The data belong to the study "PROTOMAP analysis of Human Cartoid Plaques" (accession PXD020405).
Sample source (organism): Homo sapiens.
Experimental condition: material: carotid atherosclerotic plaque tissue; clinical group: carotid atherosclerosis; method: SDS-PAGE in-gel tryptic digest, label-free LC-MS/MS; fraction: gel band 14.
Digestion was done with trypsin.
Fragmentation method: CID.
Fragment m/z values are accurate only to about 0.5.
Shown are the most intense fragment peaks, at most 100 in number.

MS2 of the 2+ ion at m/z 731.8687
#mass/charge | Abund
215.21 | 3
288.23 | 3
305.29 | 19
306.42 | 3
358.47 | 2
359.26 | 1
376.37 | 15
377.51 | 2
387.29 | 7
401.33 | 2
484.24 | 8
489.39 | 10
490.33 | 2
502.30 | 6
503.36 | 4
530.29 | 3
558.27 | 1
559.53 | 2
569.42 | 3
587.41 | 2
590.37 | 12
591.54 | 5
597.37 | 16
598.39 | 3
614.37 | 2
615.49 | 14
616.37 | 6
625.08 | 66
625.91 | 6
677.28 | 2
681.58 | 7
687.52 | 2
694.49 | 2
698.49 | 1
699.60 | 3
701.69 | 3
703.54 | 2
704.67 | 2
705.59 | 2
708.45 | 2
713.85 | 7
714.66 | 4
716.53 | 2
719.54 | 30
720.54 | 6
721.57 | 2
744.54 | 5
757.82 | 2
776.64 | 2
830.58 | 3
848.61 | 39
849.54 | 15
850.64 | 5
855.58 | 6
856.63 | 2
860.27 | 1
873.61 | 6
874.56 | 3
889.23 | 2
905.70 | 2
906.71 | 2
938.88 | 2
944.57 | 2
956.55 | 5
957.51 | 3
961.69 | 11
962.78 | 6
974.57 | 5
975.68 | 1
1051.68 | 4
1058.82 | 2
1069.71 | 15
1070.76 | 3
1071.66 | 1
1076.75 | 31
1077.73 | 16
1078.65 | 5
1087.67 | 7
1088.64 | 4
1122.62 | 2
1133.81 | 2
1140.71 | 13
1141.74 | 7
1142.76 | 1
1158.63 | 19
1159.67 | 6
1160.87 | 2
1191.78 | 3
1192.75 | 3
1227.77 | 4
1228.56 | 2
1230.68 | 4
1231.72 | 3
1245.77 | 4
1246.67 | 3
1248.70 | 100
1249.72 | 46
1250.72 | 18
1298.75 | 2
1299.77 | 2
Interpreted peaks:
y3: 305.29
y4: 376.37
y5: 489.39
y6: 590.37
y7: 719.54
y8: 848.61
y9: 961.69
y10: 1076.75
y11: 1248.70
y11++: 625.08
b2: 215.21
b3: 387.29
b4: 502.30
b5: 615.49
b6: 744.54
b7: 873.61
b8: 974.57
b9: 1087.67
b10: 1158.63
b11: 1245.77
y8-H2O: 830.58
y11-H2O: 1230.68
b4-H2O: 484.24
b5-H2O: 597.37
b7-H2O: 855.58
b8-H2O: 956.55
b9-H2O: 1069.71
b10-H2O: 1140.71
b11-H2O: 1227.77
b12-H2O: 1298.75
a5: 587.41
y4 iso1: 377.51
y5 iso1: 490.33
y6 iso1: 591.54
b5-H2O iso1: 598.39
b5 iso1: 616.37
y7 iso1: 720.54
y8 iso1: 849.54
b7-H2O iso1: 856.63
b7 iso1: 874.56
b8-H2O iso1: 957.51
y9 iso1: 962.78
b8 iso1: 975.68
b9-H2O iso1: 1070.76
y10 iso1: 1077.73
b9 iso1: 1088.64
b10-H2O iso1: 1141.74
b10 iso1: 1159.67
b11 iso1: 1246.67
y11 iso1: 1249.72
Assignment: TID[Carbamidomethyl]DLEETLASAK
Estimated confidence: fairly confident
Mods: carbamidomethylation on D3; Chemical formula: C61H103N15O26; Theoretical neutral mass: 1461.7199 Da; Precursor mass error: +2.0 ppm; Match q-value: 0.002